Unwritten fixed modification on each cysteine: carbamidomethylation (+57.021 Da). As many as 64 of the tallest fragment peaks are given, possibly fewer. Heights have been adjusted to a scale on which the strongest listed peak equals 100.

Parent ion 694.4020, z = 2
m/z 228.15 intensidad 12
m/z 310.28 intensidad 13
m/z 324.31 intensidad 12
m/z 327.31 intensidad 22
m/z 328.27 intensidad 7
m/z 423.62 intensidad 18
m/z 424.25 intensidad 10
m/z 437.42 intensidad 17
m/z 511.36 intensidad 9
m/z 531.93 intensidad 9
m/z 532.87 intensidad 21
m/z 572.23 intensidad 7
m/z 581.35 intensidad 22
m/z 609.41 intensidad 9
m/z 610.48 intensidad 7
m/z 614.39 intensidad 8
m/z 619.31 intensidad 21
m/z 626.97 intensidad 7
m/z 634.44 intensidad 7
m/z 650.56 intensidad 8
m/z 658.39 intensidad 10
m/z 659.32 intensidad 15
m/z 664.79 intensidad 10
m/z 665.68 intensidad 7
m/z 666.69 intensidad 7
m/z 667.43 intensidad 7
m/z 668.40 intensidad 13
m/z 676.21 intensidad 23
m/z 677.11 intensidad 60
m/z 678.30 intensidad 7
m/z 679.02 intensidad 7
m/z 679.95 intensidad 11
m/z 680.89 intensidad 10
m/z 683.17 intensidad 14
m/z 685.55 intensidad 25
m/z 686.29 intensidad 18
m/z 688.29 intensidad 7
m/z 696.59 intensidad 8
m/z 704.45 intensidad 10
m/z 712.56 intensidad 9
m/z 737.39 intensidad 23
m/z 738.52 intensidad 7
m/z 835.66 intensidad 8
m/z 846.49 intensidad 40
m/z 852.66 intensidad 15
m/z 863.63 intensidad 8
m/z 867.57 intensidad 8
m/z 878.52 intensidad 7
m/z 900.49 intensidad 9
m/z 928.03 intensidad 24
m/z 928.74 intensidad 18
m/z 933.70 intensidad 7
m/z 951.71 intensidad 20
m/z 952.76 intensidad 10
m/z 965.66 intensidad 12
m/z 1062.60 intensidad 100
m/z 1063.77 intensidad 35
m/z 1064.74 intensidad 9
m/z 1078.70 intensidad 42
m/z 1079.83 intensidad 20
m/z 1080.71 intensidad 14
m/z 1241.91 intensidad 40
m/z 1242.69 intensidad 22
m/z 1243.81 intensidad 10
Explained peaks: 310.28 [y2]; 324.31 [b3]; 423.62 [y3]; 437.42 [b4]; 532.87 [y9^2]; 581.35 [y5]; 634.44 [b6-NH3]; 685.55 [precursor-H2O^2]; 737.39 [y6]; 738.52 [y6 M+1]; 835.66 [y7-NH3]; 852.66 [y7]; 878.52 [b8]; 933.70 [y8-H2O]; 951.71 [y8]; 952.76 [y8 M+1]; 965.66 [b9]; 1078.70 [b10]; 1079.83 [b10 M+1]; 1241.91 [b11]
Peptide call: [-17.0265]-QLVIVDRASLYK (99%)
PTMs: cyclisation to pyroglutamate on the N-terminus | Chemical formula: C64H106N16O18 | Bonds covered: 9 of 11 | Residues the ladder does not order: Q1-V3

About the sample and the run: The proteins had been digested by trypsin. Spectrometer: LTQ Orbitrap Elite. Fragment masses are of low resolution, good to about 0.5 m/z.